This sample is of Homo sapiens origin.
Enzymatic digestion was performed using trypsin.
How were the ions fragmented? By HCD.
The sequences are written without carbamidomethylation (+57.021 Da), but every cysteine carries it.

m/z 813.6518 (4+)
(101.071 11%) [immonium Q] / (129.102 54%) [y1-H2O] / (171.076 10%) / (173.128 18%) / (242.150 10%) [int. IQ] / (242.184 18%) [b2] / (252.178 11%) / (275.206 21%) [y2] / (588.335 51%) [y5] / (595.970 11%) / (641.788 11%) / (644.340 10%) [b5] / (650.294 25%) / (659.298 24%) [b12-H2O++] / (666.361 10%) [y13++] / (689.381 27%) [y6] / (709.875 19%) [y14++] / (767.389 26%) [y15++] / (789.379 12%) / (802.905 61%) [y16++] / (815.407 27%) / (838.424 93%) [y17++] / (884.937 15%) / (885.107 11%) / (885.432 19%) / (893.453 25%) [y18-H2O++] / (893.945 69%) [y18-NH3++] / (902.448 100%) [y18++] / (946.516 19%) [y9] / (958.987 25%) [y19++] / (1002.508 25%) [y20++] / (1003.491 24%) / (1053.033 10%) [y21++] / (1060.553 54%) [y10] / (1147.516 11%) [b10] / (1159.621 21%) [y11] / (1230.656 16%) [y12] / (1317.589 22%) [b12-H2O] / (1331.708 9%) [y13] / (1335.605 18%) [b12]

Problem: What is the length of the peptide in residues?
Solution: A total of 31 residues.

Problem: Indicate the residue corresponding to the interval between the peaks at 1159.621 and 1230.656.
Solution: The spacing comes out at 71.035. That corresponds to alanine (A), residue mass 71.037.

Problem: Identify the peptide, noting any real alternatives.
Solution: LKICEEETGSTSIQAADSTAVNGSITPTDKK
P(correct): 0.99

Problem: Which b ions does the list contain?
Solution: b2, b5, b10 and b12.

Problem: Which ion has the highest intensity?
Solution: m/z 902.448 is assigned as y18++, that is, the last 18 residues (QAADSTAVNGSITPTDKK), charge 2+.